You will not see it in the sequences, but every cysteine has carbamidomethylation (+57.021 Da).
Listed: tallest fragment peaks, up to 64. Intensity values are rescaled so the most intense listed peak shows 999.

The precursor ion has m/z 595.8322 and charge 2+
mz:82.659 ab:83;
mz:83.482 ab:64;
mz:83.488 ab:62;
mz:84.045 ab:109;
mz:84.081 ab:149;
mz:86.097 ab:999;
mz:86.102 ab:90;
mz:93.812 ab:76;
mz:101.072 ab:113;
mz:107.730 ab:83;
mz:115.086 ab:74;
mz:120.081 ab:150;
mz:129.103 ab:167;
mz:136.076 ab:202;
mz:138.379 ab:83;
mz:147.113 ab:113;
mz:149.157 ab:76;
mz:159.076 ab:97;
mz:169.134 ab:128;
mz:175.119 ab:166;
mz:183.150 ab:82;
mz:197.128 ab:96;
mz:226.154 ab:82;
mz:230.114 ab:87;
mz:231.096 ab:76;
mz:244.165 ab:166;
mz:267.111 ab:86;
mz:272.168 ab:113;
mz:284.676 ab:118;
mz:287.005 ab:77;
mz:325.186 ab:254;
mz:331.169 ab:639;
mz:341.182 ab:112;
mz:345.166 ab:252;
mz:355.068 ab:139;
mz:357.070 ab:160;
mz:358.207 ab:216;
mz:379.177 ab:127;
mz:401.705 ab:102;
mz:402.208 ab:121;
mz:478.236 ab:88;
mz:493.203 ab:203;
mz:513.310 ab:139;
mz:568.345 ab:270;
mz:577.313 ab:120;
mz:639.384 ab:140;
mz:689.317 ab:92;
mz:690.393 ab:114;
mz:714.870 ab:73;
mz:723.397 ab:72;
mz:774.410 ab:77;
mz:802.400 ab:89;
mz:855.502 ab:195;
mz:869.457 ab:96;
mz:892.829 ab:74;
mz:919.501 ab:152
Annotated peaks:
175.119  y1
379.177  y3
478.236  y4
577.313  y5
690.393  y6
919.501  y8
159.076  b2
513.310  y5-CH4SO
855.502  y8-CH4SO
244.165  a3
84.045  immonium Q-NH3
86.097  immonium L/I
101.072  immonium Q
Peptide call: TGITQLVVGM(ox)R - almost certain
Monoisotopic mass: 1189.6489 Da
Error: +0.8 ppm
Share of listed intensity explained: 32%
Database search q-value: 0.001
Species: Aspergillus brasiliensis

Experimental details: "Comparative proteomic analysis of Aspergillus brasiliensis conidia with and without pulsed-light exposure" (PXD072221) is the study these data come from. The sample was taken from Aspergillus brasiliensis CBS 101740. Digestion: trypsin. MS instrument: Q Exactive HF.